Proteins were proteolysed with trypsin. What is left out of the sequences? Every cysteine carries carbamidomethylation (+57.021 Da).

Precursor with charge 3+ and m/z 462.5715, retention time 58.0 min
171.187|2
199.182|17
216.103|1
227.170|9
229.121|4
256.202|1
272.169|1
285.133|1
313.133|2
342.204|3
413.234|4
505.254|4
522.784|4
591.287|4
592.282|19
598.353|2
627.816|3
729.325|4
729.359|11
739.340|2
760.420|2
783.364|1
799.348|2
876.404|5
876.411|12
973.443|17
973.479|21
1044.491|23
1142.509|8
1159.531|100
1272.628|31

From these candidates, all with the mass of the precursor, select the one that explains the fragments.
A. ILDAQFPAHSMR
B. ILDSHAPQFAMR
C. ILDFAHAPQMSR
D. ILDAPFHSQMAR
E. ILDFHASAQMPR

Chosen: D (ILDAPFHSQMAR). Count the b and y ions that match: 6 for A, 5 for B, 4 for C, 10 for D and 5 for E.

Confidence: 99%
Fragment annotation:
199.182  a2
285.133  int FH
342.204  b3
413.234  b4
505.254  y4
592.282  y5
627.816  y11-H2O 2+
729.359  y6
876.411  y7
973.479  y8
1044.491  y9
1142.509  y10-NH3
1159.531  y10
1272.628  y11